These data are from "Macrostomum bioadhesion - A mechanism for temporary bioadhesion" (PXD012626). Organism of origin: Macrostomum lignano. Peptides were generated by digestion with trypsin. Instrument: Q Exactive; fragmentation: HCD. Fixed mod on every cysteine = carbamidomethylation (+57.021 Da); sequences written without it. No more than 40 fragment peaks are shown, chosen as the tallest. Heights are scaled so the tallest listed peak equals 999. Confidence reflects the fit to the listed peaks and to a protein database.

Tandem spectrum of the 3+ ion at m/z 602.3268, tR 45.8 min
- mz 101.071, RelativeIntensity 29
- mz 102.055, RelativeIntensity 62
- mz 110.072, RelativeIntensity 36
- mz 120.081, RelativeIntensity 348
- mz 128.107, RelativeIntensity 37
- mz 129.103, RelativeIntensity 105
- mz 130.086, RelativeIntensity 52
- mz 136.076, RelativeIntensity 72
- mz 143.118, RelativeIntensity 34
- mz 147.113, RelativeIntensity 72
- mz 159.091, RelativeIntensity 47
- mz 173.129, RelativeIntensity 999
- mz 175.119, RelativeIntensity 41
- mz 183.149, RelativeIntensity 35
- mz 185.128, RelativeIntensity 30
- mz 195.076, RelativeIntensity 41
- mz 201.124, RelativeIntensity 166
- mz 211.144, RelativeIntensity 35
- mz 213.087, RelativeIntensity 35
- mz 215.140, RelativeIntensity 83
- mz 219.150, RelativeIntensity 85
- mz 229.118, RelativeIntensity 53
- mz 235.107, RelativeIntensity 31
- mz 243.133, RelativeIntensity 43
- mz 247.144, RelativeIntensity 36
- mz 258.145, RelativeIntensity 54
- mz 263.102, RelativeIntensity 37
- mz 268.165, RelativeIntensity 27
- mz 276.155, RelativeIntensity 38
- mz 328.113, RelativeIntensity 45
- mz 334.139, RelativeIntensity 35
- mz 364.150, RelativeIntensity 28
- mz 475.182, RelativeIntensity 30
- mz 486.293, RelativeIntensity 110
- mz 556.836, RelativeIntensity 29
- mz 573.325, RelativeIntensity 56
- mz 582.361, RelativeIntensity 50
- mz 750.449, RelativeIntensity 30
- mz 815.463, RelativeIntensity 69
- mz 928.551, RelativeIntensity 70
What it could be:
  SLETDFALINKSPLEK | 0.99
PTMs: none; Bonds covered: 8 of 15; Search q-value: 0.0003; From protein: Glycine cleavage system H protein (A0A1I8H0W8); Organism: Macrostomum lignano; Precursor neutral mass: 1803.959 Da
Ions assigned: 102.06 is imm(E), 120.08 is imm(F), 129.10 is y1-H2O+, 130.09 is y1-NH3+, 147.11 is y1+, 173.13 is a2+, 183.15 is int PL-CO, 185.13 is int AL, 201.12 is b2+, 211.14 is int PL, 215.14 is int LE-CO, 235.11 is int DF-CO, 243.13 is int LE, 258.15 is y2-H2O+, 263.10 is int DF, 276.16 is y2+, 334.14 is int DFA, 364.15 is int TDF, 486.29 is y4+, 556.84 is y10++, 573.33 is y5+, 815.46 is y7+, 928.55 is y8+